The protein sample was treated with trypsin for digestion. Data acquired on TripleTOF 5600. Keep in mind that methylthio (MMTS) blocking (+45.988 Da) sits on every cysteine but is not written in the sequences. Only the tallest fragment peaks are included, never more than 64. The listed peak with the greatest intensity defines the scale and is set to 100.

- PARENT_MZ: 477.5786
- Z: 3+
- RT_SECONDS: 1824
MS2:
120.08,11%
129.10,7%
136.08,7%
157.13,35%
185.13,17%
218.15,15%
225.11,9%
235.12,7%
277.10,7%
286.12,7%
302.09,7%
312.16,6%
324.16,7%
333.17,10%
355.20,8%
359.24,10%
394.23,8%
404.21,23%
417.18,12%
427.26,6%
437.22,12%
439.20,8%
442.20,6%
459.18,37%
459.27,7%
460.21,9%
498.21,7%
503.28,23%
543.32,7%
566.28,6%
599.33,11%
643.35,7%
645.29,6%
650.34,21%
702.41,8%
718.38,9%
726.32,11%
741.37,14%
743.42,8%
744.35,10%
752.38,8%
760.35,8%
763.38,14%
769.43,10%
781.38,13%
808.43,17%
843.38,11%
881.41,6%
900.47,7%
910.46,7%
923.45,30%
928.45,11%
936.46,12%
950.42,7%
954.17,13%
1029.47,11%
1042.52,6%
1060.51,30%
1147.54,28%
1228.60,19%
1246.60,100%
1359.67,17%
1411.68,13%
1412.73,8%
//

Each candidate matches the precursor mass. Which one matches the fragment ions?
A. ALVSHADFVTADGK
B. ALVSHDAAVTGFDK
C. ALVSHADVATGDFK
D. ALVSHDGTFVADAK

The answer is D, ALVSHDGTFVADAK. Match counts for b and y ions: 6 for A, 8 for B, 6 for C and 15 for D.

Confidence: 99%
Explained peaks:
1246.60 y12+
157.13 a2+
1060.51 y10+
923.45 y9+
1147.54 y11+
404.21 y4+
503.28 y5+
650.34 y6+
1228.60 y12-H2O+
1359.67 y13+
185.13 b2+
808.43 y8+
218.15 y2+
763.38 b8-H2O+
781.38 b8+
928.45 b9+
120.08 imm F
333.17 y3+
439.20 internal VSHD
129.10 y1-H2O+
910.46 b9-H2O+
312.16 b6++